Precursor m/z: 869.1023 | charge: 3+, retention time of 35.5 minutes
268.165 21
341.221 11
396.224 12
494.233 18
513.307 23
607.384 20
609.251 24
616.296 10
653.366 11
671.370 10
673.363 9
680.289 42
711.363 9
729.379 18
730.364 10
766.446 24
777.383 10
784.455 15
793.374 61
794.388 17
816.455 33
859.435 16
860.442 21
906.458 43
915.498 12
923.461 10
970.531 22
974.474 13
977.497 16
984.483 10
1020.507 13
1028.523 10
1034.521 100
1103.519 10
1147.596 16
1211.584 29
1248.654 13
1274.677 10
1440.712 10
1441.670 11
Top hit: AITQVGTISANGDETIGAIIADAM[Oxidation]EK (90%)
Mods: oxidation on M24
Molecular formula: C109H185N29O42S
Precursor error: -3.9 ppm
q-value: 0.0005
Source protein: Chaperonin GroEL 1 (groEL1, Q1D3Y5)
Protein's organism: Myxococcus xanthus
Residues the ladder does not order: A1-V5, G6-T7, S9-E14, A23-K26
Marked peaks:
268.165 21 b(3)-H2O
341.221 11 ?
396.224 12 b(4)-H2O
494.233 18 y(4)
513.307 23 b(5)
607.384 20 ?
609.251 24 y(5)
616.296 10 y(6)-CH4SO
653.366 11 b(7)-H2O
671.370 10 b(7)
673.363 9 ?
680.289 42 y(6)
711.363 9 ?
729.379 18 y(7)-CH4SO
730.364 10 ?
766.446 24 b(8)-H2O
777.383 10 ?
784.455 15 b(8)
793.374 61 y(7)
794.388 17 ?
816.455 33 ?
859.435 16 ?
860.442 21 ?
906.458 43 y(8)
915.498 12 ?
923.461 10 ?
970.531 22 ?
974.474 13 ?
977.497 16 y(9)
984.483 10 ?
1020.507 13 ?
1028.523 10 ?
1034.521 100 y(10)
1103.519 10 ?
1147.596 16 y(11)
1211.584 29 b(13)-NH3
1248.654 13 y(12)
1274.677 10 ?
1440.712 10 b(15)-H2O
1441.670 11 b(15)-NH3

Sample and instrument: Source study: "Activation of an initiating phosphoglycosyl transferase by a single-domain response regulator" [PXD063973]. The sample was sourced from Myxococcus xanthus DK 1622. The peptides come from proteins digested with trypsin. Acquired on Orbitrap Exploris 480 with HCD.